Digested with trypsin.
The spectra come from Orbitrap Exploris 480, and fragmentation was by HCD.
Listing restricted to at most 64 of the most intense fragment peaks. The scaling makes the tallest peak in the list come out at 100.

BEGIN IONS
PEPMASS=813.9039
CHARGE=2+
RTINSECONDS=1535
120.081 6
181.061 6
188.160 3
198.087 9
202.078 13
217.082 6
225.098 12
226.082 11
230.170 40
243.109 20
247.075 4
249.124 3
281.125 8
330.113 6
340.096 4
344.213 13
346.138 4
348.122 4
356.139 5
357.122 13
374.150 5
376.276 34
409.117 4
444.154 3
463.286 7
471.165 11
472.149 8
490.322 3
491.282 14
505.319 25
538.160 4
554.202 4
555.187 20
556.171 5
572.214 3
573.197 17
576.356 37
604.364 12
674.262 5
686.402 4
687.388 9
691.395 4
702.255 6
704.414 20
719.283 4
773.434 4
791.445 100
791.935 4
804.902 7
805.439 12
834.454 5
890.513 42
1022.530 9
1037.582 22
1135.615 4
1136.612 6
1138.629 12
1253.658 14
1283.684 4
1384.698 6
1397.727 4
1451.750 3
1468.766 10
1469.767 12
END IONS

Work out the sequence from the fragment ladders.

With m/z 813.9039 and charge 2+, the precursor has a neutral mass of 1625.793 Da.

y ions: C-terminus first, starting mass water plus a proton (19.018):
y1 376.276: +357.258 = K(+229.16)
y2 505.319: +129.043 = E
y3 576.356: +71.037 = A
y4 704.414: +128.058 = Q
y5 791.445: +87.031 = S
y6 890.513: +99.068 = V
y7 1037.582: +147.069 = F
y8 1138.629: +101.047 = T
y9 1253.658: +115.029 = D
y10 1384.698: +131.040 = M
Taking the last y ion from MH+ leaves 242.10 = a gap that fits N + Q (order open)

b ions read from the N-terminal end; the starting point is a proton (1.007):
b2 243.109: +242.102 = a gap that fits N + Q (order open)
b3 374.150: +131.041 = M

Combined: [gap 242.102]MDTFVSQAEK(+229.16). These steps give only the mass of each gap.

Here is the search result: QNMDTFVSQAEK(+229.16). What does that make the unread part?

QN weighs 242.102, for the gap of 242.102.
The peptide's calculated mass is 1625.792 Da.

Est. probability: 0.99
Interpreted peaks: 376.28: y_1, 505.32: y_2, 576.36: y_3, 704.41: y_4, 791.45: y_5, 890.51: y_6, 1037.58: y_7, 1138.63: y_8, 1253.66: y_9, 1384.70: y_10, 243.11: b_2, 374.15: b_3, 686.40: y_4-18, 687.39: y_4-17, 773.43: y_5-18, 225.10: b_2-18, 226.08: b_2-17, 356.14: b_3-18, 357.12: b_3-17, 471.17: b_4-18, 472.15: b_4-17, 572.21: b_5-18, 573.20: b_5-17, 719.28: b_6-18, 804.90: precursor-18^2, 217.08: int. DT, 247.08: int. MD, 249.12: int. TF, 330.11: int. MDT-18, 348.12: int. MDT, 120.08: imm. F, 230.17: whole tag